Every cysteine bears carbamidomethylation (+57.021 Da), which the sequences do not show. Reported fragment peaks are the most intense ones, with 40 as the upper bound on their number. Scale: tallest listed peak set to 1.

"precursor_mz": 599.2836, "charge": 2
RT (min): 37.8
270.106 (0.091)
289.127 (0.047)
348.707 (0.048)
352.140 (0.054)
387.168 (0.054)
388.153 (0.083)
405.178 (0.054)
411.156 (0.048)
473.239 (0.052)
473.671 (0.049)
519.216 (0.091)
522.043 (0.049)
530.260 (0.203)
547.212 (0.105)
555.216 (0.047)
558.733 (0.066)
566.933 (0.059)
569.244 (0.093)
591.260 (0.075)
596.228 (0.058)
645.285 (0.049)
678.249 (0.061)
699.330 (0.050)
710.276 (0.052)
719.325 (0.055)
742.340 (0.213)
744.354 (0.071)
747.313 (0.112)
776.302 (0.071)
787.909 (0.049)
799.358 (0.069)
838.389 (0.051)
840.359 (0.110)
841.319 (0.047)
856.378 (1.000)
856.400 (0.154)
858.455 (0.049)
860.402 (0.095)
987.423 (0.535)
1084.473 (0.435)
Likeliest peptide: IPMGGPDGYYK
Estimated confidence: high, 99%
Close rivals: n/a
PTMs: none | Elemental formula: C55H80N12O16S | Calculated monoisotopic mass: 1196.5536 Da | Cleavages seen: 8 of 10 | Precursor neutral mass: 1196.553 Da | Order taken from the database: Y9-K11
Fragment assignments:
270.11 internal GPD
473.24 y(3)
530.26 y(4)
645.29 y(5)
742.34 y(6)
799.36 y(7)
856.38 y(8)
987.42 y(9)
1084.47 y(10)

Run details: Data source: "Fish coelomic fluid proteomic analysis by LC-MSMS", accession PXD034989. Protease for the digest: trypsin. These spectra were measured on timsTOF Pro.